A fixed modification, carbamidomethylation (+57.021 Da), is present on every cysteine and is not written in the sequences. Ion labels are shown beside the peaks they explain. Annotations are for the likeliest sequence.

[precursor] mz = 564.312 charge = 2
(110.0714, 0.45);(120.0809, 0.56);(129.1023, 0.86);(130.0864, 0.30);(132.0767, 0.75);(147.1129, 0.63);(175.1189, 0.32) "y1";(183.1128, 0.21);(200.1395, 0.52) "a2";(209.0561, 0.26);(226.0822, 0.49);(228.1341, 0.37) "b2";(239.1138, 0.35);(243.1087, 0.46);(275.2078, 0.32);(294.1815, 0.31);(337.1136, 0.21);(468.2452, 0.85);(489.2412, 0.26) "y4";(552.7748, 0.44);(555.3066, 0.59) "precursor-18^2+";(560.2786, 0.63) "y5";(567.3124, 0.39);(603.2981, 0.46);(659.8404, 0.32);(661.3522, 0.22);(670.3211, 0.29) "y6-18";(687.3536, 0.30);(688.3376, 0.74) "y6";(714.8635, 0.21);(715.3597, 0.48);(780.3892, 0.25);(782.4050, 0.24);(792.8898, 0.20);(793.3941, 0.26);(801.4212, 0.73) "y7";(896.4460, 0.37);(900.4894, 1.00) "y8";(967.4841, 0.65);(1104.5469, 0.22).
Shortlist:
1. QVVLQAANER | 0.99
Modifications: none
Chemical formula: C47H82N16O16
Matched intensity: 31%
Cleavages seen: 6 of 9
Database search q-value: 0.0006
Protein: Fascin (Fscn1, Q61553)
Position in protein: 262-271
Observed mass: 1126.609 Da
Stretches of unproven order: Q1-V2, A7-E9

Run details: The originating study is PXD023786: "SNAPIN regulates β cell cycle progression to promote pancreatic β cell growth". Taxonomy: Mus musculus. Sample conditions: strain: Min6; material: pancreatic beta cell line cells; treatment: anti-Flag pull-down; extract: Flag immunoprecipitation eluate. Proteins were cut into peptides with trypsin. Recorded with HCD fragmentation (instrument: Orbitrap Fusion Lumos).